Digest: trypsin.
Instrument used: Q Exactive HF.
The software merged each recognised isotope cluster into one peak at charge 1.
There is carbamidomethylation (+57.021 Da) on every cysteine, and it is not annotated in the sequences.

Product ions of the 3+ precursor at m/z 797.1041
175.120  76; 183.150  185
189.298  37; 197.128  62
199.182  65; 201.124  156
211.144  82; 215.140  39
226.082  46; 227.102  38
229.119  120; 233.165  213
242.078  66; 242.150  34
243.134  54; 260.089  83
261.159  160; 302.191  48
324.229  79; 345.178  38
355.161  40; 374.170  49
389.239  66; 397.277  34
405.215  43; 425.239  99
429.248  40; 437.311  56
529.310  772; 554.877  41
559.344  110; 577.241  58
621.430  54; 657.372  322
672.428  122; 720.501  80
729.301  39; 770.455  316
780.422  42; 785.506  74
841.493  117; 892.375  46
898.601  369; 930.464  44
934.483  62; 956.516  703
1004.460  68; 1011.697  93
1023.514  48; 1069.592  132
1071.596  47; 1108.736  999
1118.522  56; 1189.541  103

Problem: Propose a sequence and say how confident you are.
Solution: FLESVEGNQNYPILLLAVLEK
How sure: very high

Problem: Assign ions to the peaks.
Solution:
389.239: y3
559.344: y5
672.428: y6
785.506: y7
898.601: y8
1011.697: y9
1108.736: y10
554.877: y10++
261.159: b2
1004.460: b9
1118.522: b10
233.165: a2
324.229: internal PIL
437.311: internal PILL
621.430: internal PILLLA